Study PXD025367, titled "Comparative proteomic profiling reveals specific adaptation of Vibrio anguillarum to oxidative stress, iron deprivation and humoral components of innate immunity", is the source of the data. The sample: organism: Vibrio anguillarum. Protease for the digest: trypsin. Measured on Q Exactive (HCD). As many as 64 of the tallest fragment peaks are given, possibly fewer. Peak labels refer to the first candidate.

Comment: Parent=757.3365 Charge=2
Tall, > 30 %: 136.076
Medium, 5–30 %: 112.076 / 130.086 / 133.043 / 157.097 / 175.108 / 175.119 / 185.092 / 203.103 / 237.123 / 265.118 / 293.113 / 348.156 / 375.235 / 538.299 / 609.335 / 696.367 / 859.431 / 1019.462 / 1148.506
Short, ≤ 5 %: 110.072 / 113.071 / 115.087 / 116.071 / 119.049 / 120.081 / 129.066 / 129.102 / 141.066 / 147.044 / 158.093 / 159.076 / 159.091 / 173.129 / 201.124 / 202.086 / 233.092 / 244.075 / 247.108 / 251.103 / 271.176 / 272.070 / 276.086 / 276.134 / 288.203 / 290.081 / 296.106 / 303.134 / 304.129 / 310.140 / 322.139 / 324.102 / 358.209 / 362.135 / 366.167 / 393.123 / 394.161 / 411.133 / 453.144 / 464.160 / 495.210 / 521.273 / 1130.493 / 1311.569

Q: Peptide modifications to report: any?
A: Yes. Modification entry: carbamidomethylation on C5.

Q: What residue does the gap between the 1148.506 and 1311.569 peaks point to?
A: gap=163.063; residue=tyrosine (Y); residue mass=163.063

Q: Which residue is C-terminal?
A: Residue: arginine (R).

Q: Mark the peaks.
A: 175.119 [y1] | 288.203 [y2] | 375.235 [y3] | 538.299 [y4] | 609.335 [y5] | 696.367 [y6] | 859.431 [y7] | 1019.462 [y8] | 1148.506 [y9] | 1311.569 [y10] | 203.103 [b2] | 366.167 [b3] | 495.210 [b4] | 158.093 [y1-NH3] | 271.176 [y2-NH3] | 358.209 [y3-NH3] | 521.273 [y4-NH3] | 1130.493 [y9-H2O] | 185.092 [b2-H2O] | 348.156 [b3-H2O] | 175.108 [a2] | 141.066 [internal SA-H2O] | 159.076 [internal SA] | 173.129 [internal SL-CO] | 201.124 [internal SL] | 233.092 [internal YS-H2O] | 237.123 [internal TY-CO] | 247.108 [internal TY-H2O] | 251.103 [internal YS] | 265.118 [internal TY] | 272.070 [internal EC[+57.0215]-H2O] | 290.081 [internal EC[+57.0215]] | 293.113 [internal YE] | 296.106 [internal C[+57.0215]Y-CO] | 304.129 [internal YSA-H2O] | 322.139 [internal YSA] | 324.102 [internal C[+57.0215]Y] | 393.123 [internal C[+57.0215]YS-H2O] | 394.161 [internal TYE] | 411.133 [internal C[+57.0215]YS] | 453.144 [internal YEC[+57.0215]] | 133.043 [imm C(cam)] | 136.076 [imm Y]

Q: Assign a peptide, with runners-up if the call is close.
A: TTYEC[+57.0215]YSAYSLR (prob. 0.99)

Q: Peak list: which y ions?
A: y1, y2, y3, y4, y5, y6, y7, y8, y9 and y10.

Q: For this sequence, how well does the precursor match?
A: Expected m/z 757.3350; deviation +1.9 ppm.

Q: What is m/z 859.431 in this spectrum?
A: Peak m/z 859.431 -> y7: the last 7 residues (YSAYSLR), charge 1+.